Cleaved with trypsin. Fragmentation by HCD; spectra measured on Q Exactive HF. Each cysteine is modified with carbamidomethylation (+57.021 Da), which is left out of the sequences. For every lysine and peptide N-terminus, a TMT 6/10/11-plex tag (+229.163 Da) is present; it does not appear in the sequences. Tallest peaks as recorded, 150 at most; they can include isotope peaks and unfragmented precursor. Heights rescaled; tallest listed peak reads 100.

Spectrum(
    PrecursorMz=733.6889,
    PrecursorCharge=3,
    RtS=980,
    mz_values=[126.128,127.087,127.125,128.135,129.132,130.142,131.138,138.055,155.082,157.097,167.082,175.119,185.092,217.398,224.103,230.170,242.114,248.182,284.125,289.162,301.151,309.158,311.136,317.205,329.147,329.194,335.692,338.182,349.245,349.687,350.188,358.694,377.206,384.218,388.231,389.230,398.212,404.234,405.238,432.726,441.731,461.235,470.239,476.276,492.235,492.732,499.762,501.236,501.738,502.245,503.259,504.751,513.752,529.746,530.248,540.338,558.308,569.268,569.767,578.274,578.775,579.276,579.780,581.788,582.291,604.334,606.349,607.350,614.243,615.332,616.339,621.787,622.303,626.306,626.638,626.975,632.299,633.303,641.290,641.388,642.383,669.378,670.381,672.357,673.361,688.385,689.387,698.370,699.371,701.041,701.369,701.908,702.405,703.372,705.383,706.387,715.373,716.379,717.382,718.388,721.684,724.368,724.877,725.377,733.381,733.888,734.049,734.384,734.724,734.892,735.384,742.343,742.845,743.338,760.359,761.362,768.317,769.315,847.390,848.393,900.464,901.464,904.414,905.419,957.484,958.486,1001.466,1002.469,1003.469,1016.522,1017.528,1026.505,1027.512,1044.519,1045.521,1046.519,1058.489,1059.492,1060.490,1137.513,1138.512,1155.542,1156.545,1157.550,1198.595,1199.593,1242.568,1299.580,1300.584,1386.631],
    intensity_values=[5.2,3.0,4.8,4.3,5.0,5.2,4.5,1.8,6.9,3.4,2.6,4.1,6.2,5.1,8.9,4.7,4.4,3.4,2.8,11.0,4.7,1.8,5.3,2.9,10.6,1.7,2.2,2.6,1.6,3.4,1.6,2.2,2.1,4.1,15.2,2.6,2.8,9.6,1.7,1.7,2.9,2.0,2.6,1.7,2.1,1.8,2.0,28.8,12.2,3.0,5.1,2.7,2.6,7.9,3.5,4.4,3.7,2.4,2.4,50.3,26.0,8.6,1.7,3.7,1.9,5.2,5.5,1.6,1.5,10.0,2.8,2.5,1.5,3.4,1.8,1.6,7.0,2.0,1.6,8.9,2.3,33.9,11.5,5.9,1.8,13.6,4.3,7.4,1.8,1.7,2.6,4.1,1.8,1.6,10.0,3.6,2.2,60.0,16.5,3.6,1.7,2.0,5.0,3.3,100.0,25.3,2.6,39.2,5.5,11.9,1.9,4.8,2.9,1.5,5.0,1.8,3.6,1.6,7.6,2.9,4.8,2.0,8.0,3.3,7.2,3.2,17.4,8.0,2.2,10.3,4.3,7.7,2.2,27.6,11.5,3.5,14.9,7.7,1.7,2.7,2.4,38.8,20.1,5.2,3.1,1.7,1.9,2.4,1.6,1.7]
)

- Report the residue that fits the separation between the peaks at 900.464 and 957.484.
  Observed 57.020, residue mass 57.021, matched to glycine (G).

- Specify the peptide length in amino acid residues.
  22 residues long.

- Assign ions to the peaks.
  175.119 y(1) +R
289.162 y(3) +GG
388.231 y(4) +V
503.259 y(5) +D
632.299 y(6) +E
760.359 y(7) +Q
847.390 y(8) +S
904.414 y(9) +G
1001.466 y(10) +P
501.236 y(10)²⁺
1058.489 y(11) +G
529.746 y(11)²⁺
1155.542 y(12) +P
578.274 y(12)²⁺
1242.568 y(13) +S
621.787 y(13)²⁺
1386.631 y(15) +SG
742.343 y(16)²⁺ +P
317.205 b(1) +S
404.234 b(2) +S
558.308 b(4) +PG
615.332 b(5) +G
716.379 b(6) +T
900.464 b(8) +PS
957.484 b(9) +G
1044.519 b(10) +S
1198.595 b(12) +PG
492.235 y(10)-H2O²⁺
569.268 y(12)-H2O²⁺
641.290 y(14)-H2O²⁺
698.370 b(6)-H2O
1026.505 b(10)-H2O
688.385 a(6)
1016.522 a(10)
127.087 int(PG-CO)
155.082 int(PG)
157.097 int(VG)
167.082 int(SP-H2O)
185.092 int(SP)
224.103 int(SPG-H2O)
242.114 int(SPG)
309.158 int(PGPG)
329.147 int(PSGS)
614.243 int(PGSQED)
230.170 whole tag
126.128 reporter
127.125 reporter
128.135 reporter
129.132 reporter
130.142 reporter
131.138 reporter
389.230 y(4) iso1
405.238 b(2) iso1
501.738 y(10)²⁺ iso1
530.248 y(11)²⁺ iso1
569.767 y(12)-H2O²⁺ iso1
578.775 y(12)²⁺ iso1
579.276 y(12)²⁺ iso2
579.780 y(12)²⁺ iso3
616.339 b(5) iso1
633.303 y(6) iso1
689.387 a(6) iso1
699.371 b(6)-H2O iso1
717.382 b(6) iso1
718.388 b(6) iso2
742.845 y(16)²⁺ iso1
761.362 y(7) iso1
848.393 y(8) iso1
901.464 b(8) iso1
905.419 y(9) iso1
958.486 b(9) iso1
1002.469 y(10) iso1
1003.469 y(10) iso2
1017.528 a(10) iso1
1027.512 b(10)-H2O iso1
1045.521 b(10) iso1
1046.519 b(10) iso2
1059.492 y(11) iso1
1060.490 y(11) iso2
1156.545 y(12) iso1
1157.550 y(12) iso2
1199.593 b(12) iso1

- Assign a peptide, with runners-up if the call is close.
  SSPGGTPSGSPGPGSQEDVGGR
Conf.: 99%

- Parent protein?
  Microtubule crosslinking factor 1 (Mtcl1, A0A8I6AVZ7), residues 276 to 297.

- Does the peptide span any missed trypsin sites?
  None present.

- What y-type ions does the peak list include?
  y1, y3, y4, y5, y6, y7, y8, y9, y10, y11, y12, y13, y15 and y16.

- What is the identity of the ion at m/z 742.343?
  The signal at m/z 742.343 is annotated y(16)²⁺: the last 16 residues (PSGSPGPGSQEDVGGR), charge 2+.